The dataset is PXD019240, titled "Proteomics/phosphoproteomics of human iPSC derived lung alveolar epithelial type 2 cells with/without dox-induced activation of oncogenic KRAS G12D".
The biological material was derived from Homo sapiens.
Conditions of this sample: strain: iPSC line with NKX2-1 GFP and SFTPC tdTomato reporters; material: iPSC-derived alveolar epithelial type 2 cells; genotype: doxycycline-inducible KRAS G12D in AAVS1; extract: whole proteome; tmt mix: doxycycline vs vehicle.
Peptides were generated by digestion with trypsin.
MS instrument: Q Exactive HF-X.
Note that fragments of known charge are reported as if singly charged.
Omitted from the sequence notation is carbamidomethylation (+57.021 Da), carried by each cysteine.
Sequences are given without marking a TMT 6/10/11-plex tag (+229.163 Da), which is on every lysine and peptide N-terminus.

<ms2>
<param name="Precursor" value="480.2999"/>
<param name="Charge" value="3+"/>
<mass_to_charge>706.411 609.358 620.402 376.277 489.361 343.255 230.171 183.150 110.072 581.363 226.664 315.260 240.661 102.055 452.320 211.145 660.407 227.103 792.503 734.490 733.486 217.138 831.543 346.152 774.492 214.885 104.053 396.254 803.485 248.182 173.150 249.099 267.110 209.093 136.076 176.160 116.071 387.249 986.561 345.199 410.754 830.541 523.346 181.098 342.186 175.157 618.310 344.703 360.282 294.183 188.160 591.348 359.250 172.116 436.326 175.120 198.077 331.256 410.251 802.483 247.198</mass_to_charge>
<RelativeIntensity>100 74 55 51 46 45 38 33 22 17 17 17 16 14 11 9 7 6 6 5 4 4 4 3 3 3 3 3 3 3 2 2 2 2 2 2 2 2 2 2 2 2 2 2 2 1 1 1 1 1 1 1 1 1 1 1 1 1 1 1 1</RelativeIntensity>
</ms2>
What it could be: {"IHEPIMLK": "confident, 99%"}
Cleavages seen: 7 of 7; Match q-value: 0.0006; Source protein: Eukaryotic translation initiation factor 3 subunit A (EIF3A, Q14152); Position in protein: 46-53; Organism: Homo sapiens; Observed mass: 1437.878 Da; Order not fixed by the main ion series: none
What each peak is: imm E (102.055), imm M (104.053), imm H (110.072), int. PI-CO (183.150), int. EP-H2O (209.093), int. PI (211.145), int. EP (227.103), cleaved tag (230.171), b2^2 (240.661), int. HE-H2O (249.099), int. HE (267.110), a1 (315.260), int. PIM (342.186), b1 (343.255), b4-H2O^2 (344.703), y1-NH3 (359.250), y1 (376.277), b5^2 (410.251), a2 (452.320), y2 (489.361), a3 (581.363), b3-H2O (591.348), b3 (609.358), y3 (620.402), b4 (706.411), y4 (733.486), y5 (830.541)